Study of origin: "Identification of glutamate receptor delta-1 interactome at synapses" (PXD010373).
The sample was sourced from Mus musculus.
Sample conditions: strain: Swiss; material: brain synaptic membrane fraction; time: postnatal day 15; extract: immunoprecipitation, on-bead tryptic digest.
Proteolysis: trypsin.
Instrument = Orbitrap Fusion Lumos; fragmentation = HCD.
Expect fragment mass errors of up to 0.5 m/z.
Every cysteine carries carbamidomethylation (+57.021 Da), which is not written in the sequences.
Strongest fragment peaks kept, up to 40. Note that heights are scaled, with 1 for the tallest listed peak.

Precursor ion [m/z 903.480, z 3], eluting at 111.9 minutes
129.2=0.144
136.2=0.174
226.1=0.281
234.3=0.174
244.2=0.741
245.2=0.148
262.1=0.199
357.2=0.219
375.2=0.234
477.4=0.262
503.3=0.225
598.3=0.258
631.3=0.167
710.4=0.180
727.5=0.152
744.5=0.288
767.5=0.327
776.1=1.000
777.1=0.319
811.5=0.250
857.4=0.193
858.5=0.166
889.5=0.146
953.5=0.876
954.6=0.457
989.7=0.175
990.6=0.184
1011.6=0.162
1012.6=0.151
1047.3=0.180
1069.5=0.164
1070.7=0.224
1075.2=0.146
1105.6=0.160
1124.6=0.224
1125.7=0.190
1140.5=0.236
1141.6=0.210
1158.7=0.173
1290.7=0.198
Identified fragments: 244.2 [y2]; 357.2 [y3]; 953.5 [y9]; 477.4 [y9^2+]; 1124.6 [y11]; 776.1 [y15^2+]; 811.5 [y16^2+]; 262.1 [b2]; 375.2 [b3]; 503.3 [b4]; 631.3 [b5]; 744.5 [b6]; 857.4 [b7]; 129.2 [y1-18]; 226.1 [y2-18]; 1069.5 [b9-18]; 1140.5 [b10-18]; 1158.7 [b10 or y22-18^2+]; 954.6 [y9 iso1]; 1125.7 [y11 iso1]
First choice: NFLQQLLETAPQSNGNPSADLLLPK [high]
Molecular formula: C120H194N32O39
Calculated monoisotopic mass: 2707.4181 Da
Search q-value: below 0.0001
Protein: Centrobin (Cntrob, Q8CB62)
Observed mass: 2707.418 Da